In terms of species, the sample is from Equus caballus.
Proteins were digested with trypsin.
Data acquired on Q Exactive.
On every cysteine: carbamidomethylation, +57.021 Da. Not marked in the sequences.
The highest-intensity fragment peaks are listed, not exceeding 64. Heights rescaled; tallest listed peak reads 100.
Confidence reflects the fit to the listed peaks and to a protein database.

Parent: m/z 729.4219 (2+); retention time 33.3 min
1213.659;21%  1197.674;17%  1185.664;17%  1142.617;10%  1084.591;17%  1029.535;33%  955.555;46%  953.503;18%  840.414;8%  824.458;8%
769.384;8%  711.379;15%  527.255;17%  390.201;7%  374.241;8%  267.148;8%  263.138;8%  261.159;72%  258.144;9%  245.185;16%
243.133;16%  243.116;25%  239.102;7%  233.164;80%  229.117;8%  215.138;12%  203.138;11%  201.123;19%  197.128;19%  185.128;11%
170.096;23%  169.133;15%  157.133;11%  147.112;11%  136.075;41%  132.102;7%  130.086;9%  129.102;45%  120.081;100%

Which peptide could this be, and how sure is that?
LFLEPSRADIALL
Confidence in the match: very high, 99%

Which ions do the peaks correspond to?
120.081 is Imm-F, 132.102 is y1, 157.133 is internal IA-CO, 185.128 is internal IA, 201.123 is internal DI-CO, 215.138 is internal LE-CO, 229.117 is internal DI, 233.164 is a2, 243.133 is internal LE, 245.185 is y2, 261.159 is b2, 374.241 is b3, 390.201 is internal FLE, 527.255 is internal PSRAD, 955.555 is y9, 1029.535 is b9, 1084.591 is y10, 1142.617 is b10, 1185.664 is a11, 1197.674 is y11, 1213.659 is b11